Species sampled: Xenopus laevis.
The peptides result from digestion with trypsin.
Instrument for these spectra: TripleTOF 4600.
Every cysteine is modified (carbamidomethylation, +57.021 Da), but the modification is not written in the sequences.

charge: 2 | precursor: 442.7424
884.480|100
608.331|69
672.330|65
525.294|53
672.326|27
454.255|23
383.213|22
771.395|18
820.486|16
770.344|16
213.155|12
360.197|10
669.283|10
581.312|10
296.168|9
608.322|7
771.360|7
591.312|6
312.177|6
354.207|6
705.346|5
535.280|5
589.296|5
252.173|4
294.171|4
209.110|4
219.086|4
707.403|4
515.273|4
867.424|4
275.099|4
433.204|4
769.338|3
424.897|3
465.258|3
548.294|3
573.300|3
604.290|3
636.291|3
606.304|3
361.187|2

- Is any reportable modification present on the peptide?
  Yes, it is modified: oxidation on M3.

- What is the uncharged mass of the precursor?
  The m/z less the proton mass (1.00728), all multiplied by 2, is 883.470 Da.

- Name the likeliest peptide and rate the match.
  LVM(+15.99)AAAHR
Conf.: confident

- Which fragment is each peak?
  y2 at 312.177, b3 at 360.197, y3 at 383.213, y4 at 454.255, y5 at 525.294, b6 at 573.300, y6-CH4SO at 608.331, y6 at 672.326, y7 at 771.395, precursor at 884.480

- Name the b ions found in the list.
  b3 and b6.

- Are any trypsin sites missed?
  No, none.

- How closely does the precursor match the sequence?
  A theoretical m/z of 442.7422 puts the error at +0.5 ppm.

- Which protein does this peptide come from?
  Trifunctional enzyme subunit beta, mitochondrial (hadhb.S, Q7ZTL0), residues 433 to 440 (other genes whose proteins hold it: 1).